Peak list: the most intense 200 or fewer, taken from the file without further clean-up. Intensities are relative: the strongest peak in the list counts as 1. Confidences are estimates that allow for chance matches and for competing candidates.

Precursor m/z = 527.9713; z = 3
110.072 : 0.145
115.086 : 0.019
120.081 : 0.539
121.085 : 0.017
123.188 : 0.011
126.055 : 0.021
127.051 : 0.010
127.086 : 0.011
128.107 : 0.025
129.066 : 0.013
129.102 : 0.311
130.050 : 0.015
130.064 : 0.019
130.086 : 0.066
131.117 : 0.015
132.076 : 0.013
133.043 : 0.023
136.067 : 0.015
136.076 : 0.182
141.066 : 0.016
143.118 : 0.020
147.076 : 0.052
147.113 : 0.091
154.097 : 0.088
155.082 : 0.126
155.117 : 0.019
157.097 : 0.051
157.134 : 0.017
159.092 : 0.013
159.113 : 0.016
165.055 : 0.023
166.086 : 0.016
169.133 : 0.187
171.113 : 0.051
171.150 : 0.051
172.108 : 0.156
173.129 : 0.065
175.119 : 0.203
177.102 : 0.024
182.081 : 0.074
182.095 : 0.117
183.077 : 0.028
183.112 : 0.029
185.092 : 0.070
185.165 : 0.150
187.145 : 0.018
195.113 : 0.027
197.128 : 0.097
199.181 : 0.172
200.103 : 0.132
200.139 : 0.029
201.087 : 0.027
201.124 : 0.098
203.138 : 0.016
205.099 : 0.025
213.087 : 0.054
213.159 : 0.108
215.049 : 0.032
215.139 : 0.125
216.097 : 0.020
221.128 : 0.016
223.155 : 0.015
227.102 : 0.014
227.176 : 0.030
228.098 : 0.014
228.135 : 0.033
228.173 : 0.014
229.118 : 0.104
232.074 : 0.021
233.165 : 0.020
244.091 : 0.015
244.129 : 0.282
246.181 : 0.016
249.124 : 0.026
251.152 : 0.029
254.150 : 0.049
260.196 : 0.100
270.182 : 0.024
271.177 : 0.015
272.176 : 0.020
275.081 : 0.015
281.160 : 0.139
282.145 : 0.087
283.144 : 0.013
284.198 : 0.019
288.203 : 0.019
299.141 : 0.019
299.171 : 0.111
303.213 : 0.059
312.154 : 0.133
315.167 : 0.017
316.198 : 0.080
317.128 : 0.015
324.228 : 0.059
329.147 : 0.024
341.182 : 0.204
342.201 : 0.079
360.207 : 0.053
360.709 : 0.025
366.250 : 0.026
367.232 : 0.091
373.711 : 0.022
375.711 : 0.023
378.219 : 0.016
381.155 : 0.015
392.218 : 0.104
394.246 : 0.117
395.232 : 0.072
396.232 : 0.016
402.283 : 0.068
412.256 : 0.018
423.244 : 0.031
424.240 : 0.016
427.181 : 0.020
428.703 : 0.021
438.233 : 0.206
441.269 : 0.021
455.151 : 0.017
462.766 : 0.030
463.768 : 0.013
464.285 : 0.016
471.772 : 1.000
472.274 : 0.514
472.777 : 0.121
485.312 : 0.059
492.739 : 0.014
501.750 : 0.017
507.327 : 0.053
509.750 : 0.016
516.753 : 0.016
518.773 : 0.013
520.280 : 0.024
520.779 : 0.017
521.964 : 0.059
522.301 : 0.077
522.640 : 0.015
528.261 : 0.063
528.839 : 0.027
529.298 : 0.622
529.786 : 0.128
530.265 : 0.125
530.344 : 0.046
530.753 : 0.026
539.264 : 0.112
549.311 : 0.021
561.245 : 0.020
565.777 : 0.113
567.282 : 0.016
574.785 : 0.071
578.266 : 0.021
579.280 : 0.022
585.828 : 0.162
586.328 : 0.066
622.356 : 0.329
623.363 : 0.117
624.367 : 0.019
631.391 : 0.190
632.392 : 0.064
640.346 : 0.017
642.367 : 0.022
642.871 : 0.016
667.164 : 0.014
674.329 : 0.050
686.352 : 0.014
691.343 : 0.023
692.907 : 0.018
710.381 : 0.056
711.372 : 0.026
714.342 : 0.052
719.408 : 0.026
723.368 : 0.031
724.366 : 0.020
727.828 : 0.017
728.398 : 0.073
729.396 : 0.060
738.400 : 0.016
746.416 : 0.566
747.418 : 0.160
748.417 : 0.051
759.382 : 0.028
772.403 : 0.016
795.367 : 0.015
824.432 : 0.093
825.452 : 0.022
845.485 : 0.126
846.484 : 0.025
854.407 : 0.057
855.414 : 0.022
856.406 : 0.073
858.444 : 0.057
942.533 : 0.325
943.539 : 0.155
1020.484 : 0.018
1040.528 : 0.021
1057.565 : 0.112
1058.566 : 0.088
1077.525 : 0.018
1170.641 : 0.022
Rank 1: QAVIIDPVDTQVKR [near certain]
Modified residues: none; Theoretical neutral mass: 1580.8886 Da; Cleavages seen: 12 of 13; Source protein: Persulfide dioxygenase ETHE1, mitochondrial (NEMVEDRAFT_v1g184895, A7S2J6); Taxon: Nematostella vectensis; Order not fixed by the main ion series: Q1-A2
Peaks accounted for: int. AV-CO 143.118 | int. PV-CO 169.133 | int. AV 171.113 | a2 172.108 | y1 175.119 | b2-H2O 182.095 | b2-NH3 183.077 | int. DP-CO 185.092 | int. VI-CO 185.165 | int. PV 197.128 | int. II-CO 199.181 | b2 200.103 | int. QV-CO 200.139 | int. ID-CO 201.124 | int. DP 213.087 | int. VI 213.159 | int. II 227.176 | int. QV 228.135 | int. ID 229.118 | a3 271.177 | b3-H2O 281.160 | b3-NH3 282.145 | int. AVI 284.198 | b3 299.171 | y2 303.213 | int. DPV 312.154 | y5 2+ 316.198 | int. IID 342.201 | y6 2+ 373.711 | b4-H2O 394.246 | b4-NH3 395.232 | b4-NH3 isotope 396.232 | y3 402.283 | b4 412.256 | y7 2+ 423.244 | int. DPVD 427.181 | int. VIID 441.269 | y8-H2O 2+ 462.766 | y8 2+ 471.772 | y8 2+ isotope 472.274 | y8 2+ 2nd isotope 472.777 | b5-H2O 507.327 | y9-H2O 2+ 520.280 | y9-H2O 2+ isotope 520.779 | p-H2O 3+ 521.964 | p-H2O 3+ isotope 522.301 | p-H2O 3+ 2nd isotope 522.640 | y4 530.344 | y10 2+ 585.828 | y10 2+ isotope 586.328 | b6-H2O 622.356 | b6-H2O isotope 623.363 | b6-H2O 2nd isotope 624.367 | y5 631.391 | y5 isotope 632.392 | y11 2+ 642.367 | y11 2+ isotope 642.871 | b7-H2O 719.408 | y6-H2O 728.398 | y6-H2O isotope 729.396 | y6 746.416 | y6 isotope 747.418 | y6 2nd isotope 748.417 | y7 845.485 | y7 isotope 846.484 | y8 942.533 | y8 isotope 943.539 | y9-NH3 1040.528 | y9 1057.565 | y9 isotope 1058.566 | y10 1170.641

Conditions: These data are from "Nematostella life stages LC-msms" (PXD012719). The sample under study is from Nematostella vectensis. Cleaved with trypsin. The spectra come from Q Exactive, and fragmentation was by HCD.